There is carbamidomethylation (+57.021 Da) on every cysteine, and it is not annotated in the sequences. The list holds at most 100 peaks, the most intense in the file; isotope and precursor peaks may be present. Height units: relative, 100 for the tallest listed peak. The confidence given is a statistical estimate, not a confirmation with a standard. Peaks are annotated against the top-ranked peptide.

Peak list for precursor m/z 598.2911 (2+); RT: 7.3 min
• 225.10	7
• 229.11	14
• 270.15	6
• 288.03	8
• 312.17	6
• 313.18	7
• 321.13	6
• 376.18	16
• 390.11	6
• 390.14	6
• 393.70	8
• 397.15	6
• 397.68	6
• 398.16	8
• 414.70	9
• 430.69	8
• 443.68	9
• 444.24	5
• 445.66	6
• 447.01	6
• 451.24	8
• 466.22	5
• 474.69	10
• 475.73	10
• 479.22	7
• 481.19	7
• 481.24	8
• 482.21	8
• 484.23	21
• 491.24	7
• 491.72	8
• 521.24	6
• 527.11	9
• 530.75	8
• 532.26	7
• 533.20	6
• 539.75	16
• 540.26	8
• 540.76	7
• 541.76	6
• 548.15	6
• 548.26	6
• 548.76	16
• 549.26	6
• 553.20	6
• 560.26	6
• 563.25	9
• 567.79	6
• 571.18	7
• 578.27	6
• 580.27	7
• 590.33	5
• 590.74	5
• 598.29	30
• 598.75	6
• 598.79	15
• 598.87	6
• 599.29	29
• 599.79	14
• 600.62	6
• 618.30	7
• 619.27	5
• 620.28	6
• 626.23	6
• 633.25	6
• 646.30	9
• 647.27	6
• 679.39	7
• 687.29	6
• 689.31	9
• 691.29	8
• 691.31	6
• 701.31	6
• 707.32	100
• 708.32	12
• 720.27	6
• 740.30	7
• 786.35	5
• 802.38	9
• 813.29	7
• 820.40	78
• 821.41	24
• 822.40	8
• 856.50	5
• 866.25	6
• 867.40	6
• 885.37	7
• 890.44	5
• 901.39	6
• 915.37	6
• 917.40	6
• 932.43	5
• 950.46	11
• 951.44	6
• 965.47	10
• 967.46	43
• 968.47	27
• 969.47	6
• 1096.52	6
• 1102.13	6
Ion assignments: 312.17 (y2 +HR); 578.27 (y4 +EH); 707.32 (y5 +E); 820.40 (y6 +L); 967.46 (y7 +F); 484.23 (y7 2+); 1096.52 (y8 +E); 548.76 (y8 2+); 229.11 (b2 +VE); 376.18 (b3 +F); 618.30 (b5 +LE); 560.26 (y4-H2O); 689.31 (y5-H2O); 802.38 (y6-H2O); 950.46 (y7-NH3); 475.73 (y7-NH3 2+); 539.75 (y8-H2O 2+); 540.26 (y8-NH3 2+); 598.29 (precursor 2+); 533.20 (internal-EEHH); 540.76 (y8-NH3 2+ 13C); 549.26 (y8 2+ 13C); 598.79 (precursor 2+ 13C); 708.32 (y5 13C); 821.41 (y6 13C)
Best hit: VEFLEEHHR (99%)
Theoretical neutral mass: 1194.5782 Da; Precursor mass error: -8.8 ppm; Precursor neutral mass: 1194.568 Da

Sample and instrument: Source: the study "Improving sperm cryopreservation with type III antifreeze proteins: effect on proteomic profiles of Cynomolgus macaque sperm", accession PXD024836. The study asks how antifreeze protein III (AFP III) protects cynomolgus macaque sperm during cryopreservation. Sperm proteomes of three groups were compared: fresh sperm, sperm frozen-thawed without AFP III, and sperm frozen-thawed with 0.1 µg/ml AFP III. Conditions of this sample: organism: Macaca fascicularis; material: sperm. Digestion enzyme: trypsin. Instrument: timsTOF Pro.